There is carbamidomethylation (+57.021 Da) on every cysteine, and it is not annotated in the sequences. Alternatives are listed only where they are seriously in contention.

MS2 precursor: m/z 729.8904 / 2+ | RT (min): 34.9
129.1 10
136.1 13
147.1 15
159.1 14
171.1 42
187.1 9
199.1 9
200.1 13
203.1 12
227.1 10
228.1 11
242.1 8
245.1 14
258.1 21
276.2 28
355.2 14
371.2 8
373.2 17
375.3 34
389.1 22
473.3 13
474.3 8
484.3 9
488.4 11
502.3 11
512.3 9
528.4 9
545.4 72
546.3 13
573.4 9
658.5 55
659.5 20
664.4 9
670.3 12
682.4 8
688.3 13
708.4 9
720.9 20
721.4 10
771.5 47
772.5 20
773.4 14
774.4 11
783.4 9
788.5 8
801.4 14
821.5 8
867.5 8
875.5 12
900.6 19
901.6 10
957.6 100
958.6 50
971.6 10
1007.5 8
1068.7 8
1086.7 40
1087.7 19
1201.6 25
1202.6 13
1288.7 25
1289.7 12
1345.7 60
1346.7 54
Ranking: {"IGSDEGEILGLVEK": 0.99}
Elemental formula: C63H107N15O24
Calculated mass: 1457.7613 Da
Precursor error: +3.4 ppm
Bonds covered: 13 of 13
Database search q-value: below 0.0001
From protein: Helicase HerA central domain-containing protein (Nmar_1243, A9A1G0)
Position in protein: 31-44
Species: Nitrosopumilus maritimus
Observed mass: 1457.766 Da
Residues the ladder does not order: none
Assignments: {"y1": 147.1, "y2": 276.2, "y3": 375.3, "y4": 488.4, "y5": 545.4, "y6": 658.5, "y7": 771.5, "y8": 900.6, "y9": 957.6, "y10": 1086.7, "y11": 1201.6, "y12": 1288.7, "y13": 1345.7, "b2": 171.1, "b3": 258.1, "b4": 373.2, "b5": 502.3, "b7": 688.3, "b8": 801.4, "b10": 971.6, "y1-H2O": 129.1, "y5-NH3": 528.4, "b4-H2O": 355.2, "b5-H2O": 484.3, "b7-H2O": 670.3, "b8-H2O": 783.4, "prec-H2O++": 720.9, "y5 isotope": 546.3, "y6 isotope": 659.5, "y7 isotope": 772.5, "y8 isotope": 901.6, "y9 isotope": 958.6, "y10 isotope": 1087.7, "y11 isotope": 1202.6, "y12 isotope": 1289.7, "y13 isotope": 1346.7}

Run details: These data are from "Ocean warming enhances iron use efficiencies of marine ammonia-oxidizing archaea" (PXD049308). organism=Nitrosopumilus maritimus SCM1. Sample details: strain: SCM1; material: whole cells; medium: trace metal clean medium with 1 mM ammonia. Digested with trypsin. The instrument was Orbitrap Fusion. MS2 resolution: low (0.5 m/z tolerance).